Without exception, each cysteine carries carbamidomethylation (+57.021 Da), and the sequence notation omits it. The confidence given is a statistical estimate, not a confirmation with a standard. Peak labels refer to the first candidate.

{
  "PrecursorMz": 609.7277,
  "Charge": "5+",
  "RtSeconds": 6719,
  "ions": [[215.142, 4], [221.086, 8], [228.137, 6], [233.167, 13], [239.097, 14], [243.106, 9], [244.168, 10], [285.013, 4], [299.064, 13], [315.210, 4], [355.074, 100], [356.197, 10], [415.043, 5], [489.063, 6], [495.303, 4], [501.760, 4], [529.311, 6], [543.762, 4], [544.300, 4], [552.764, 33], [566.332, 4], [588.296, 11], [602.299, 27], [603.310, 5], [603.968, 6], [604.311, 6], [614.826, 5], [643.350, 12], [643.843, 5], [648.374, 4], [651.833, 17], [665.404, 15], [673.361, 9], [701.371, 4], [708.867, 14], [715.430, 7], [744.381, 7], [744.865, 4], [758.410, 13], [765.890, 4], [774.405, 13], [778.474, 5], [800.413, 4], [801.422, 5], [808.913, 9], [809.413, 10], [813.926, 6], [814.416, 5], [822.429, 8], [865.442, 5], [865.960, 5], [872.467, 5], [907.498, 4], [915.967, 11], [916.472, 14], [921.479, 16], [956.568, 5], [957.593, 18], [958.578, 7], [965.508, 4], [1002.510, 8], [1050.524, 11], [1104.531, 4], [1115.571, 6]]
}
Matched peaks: y4 = 529.311, y7 +SGQ = 801.422, y9 +SN = 1002.510, y9(2+) = 501.760, y10 +L = 1115.571, y12(2+) +GL = 643.350, y13(2+) +M = 708.867, y14(2+) +V = 758.410, y15(2+) +Q = 822.429, b11 = 1104.531, b11(2+) = 552.764, b12(2+) +V = 602.299, b13(2+) +V = 651.833, b14(2+) +V = 701.371, b19(2+) = 965.508, y15-17(2+) = 813.926, b11-18(2+) = 543.762
Likeliest peptide: HVDAHATLSDGVVVQVMGLLSNSGQPERK
Assignment confidence: probable, 90%
PTMs: none
Mass error: +16.8 ppm
Matched intensity: 28%
Cleavages seen: 11 of 28
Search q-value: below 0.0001
Protein: Ras GTPase-activating protein-binding protein 2 (G3BP2, Q9UN86)
Species: Homo sapiens
Measured neutral mass: 3043.602 Da
Residues whose order the peaks leave open: H1-G11, G18-L19, S21-N22, S23-Q25, P26-K29

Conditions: Source organism: Homo sapiens. Conditions of this sample: strain: HK-2; material: cells. Digestion: trypsin. Instrument: Q Exactive (fragmentation by HCD).